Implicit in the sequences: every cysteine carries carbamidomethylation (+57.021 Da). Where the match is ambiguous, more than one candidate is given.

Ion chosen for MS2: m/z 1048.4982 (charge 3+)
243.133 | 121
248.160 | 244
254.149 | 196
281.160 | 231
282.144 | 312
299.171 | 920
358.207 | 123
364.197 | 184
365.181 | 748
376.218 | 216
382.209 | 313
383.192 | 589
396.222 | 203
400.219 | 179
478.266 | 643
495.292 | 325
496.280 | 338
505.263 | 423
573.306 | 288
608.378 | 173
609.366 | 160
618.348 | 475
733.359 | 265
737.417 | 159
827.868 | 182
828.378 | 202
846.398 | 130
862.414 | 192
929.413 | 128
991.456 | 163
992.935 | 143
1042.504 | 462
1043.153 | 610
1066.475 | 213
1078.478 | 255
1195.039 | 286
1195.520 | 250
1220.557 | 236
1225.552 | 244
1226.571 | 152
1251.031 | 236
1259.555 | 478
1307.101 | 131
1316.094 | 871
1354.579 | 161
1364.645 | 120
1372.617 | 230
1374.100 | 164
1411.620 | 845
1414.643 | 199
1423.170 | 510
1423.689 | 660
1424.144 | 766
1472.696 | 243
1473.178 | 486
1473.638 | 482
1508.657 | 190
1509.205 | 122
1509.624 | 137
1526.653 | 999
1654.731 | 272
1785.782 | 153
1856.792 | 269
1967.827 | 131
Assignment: QAVTIIEEQFQAMKN(+0.98)GEFSEEDIEQTK
Confidence in the match: near certain
Also possible: -
Bonds covered: 23 of 26; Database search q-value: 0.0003; Protein match: Metalloprotease (BATR1942_06230, A0ABM5LWT2); Measured neutral mass: 3142.473 Da; Residues whose order the peaks leave open: Q1-A2, E8-Q9, T26-K27
Assignments: 1526.65 is y13 | 299.17 is b3 | 1316.09 is y22++ | 1411.62 is y12 | 383.19 is b4-NH3 | 1423.17 is y24++ | 1259.56 is y21++ | 618.35 is y5 | 1042.50 is p-H2O+++ | 505.26 is y4 | 496.28 is b5-NH3 | 495.29 is b5-H2O | 382.21 is b4-H2O | 282.14 is b3-NH3 | 1195.04 is y20++ | 1654.73 is y14 | 1856.79 is y16 | 733.36 is y6 | 1078.48 is y9 | 248.16 is y2 | 1225.55 is y10 | 1472.70 is y25++ | 1251.03 is y21-NH3++ | 281.16 is b3-H2O | 1372.62 is y23++ | 376.22 is y3 | 1066.48 is y18++ | 1414.64 is y24-NH3++ | 862.41 is y7 | 1508.66 is y13-H2O | 827.87 is y14++ | 400.22 is b4 | 608.38 is b6-H2O | 991.46 is y8 | 1354.58 is y11 | 609.37 is b6-NH3 | 737.42 is b7-H2O | 1785.78 is y15 | 992.94 is y17++ | 1509.62 is y13-NH3 | 1307.10 is y22-H2O++ | 1967.83 is y17-NH3 | 358.21 is y3-H2O | 243.13 is internal IE

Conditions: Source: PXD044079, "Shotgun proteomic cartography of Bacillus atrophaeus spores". The sample analysed here came from Bacillus atrophaeus ATCC 9372. Recorded for this sample: strain: ATCC 9372; material: spores; extract: SDS-PAGE single band, trypsin digest. Proteins were proteolysed with trypsin. The measurements were made on Q Exactive HF.